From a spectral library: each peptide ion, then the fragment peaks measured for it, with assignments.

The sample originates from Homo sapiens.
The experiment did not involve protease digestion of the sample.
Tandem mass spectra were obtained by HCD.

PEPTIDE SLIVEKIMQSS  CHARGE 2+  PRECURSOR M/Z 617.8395
505.095, 999
449.032, 986
561.158, 660
392.970, 648
173.129, 631 "a2"
201.124, 508 "b2"
495.181, 421
477.170, 403
921.471, 400 "y8"
336.907, 307
612.391, 263
606.716, 259
439.118, 243
314.208, 237 "b3"
421.107, 226
822.401, 220 "y7"
612.060, 214
611.724, 155
1034.554, 149 "y9"
485.305, 148
383.053, 147
193.082, 147 "y2"
470.298, 146 "internal IVEK"
479.177, 143
497.184, 133
178.264, 126
185.165, 123
611.383, 119
448.275, 117
693.365, 115 "y6"
583.384, 110
365.045, 104
539.172, 101
431.022, 93
584.030, 90
607.054, 89
783.494, 88 "b7"
402.584, 86
195.112, 85
842.479, 84
575.353, 84
479.297, 84
441.119, 83
583.701, 81
608.875, 80
213.159, 80
606.384, 79
587.371, 76
575.844, 76
347.078, 76
129.102, 75
729.397, 73
303.129, 73 "y3-H2O"
345.082, 72
136.075, 71
543.152, 71
459.161, 69
578.360, 68
630.329, 68
555.682, 67
527.329, 66
714.426, 66
533.328, 64
593.370, 64
Match probability: 0.99